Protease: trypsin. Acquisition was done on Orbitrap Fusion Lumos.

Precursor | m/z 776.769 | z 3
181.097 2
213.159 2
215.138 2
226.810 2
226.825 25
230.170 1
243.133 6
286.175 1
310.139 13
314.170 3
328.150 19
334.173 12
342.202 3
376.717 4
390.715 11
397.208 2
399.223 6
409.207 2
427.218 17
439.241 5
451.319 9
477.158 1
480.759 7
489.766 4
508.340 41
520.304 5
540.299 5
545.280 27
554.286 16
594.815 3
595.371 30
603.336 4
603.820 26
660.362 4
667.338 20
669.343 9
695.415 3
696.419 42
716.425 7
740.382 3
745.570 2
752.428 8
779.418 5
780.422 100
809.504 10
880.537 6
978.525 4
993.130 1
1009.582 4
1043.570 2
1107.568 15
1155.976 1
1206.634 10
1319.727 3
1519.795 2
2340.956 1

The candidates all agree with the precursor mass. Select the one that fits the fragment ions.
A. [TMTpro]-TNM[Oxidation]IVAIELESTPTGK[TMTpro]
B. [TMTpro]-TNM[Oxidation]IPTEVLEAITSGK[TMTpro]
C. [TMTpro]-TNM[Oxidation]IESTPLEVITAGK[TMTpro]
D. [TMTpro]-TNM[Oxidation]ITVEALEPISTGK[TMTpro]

Select B ([TMTpro]-TNM[Oxidation]IPTEVLEAITSGK[TMTpro]). b and y ion matches: 5 for A, 15 for B, 5 for C and 8 for D.

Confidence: 0.99
What each peak is: 213.159 = int VL, 215.138 = int IT, 243.133 = int LE, 286.175 = int AIT, 310.139 = int PTE-H2O, 314.170 = int LEA, 328.150 = int PTE, 342.202 = int EVL, 427.218 = int PTEV, 451.319 = y1, 508.340 = y2, 520.304 = b2, 540.299 = int PTEVL, 595.371 = y3, 603.336 = b3-CH4SO, 667.338 = b3, 669.343 = int PTEVLE, 696.419 = y4, 716.425 = b4-CH4SO, 752.428 = a4, 780.422 = b4, 809.504 = y5, 880.537 = y6, 978.525 = b6, 1009.582 = y7, 1043.570 = b7-CH4SO, 1107.568 = b7, 1206.634 = b8, 1319.727 = b9, 1519.795 = b11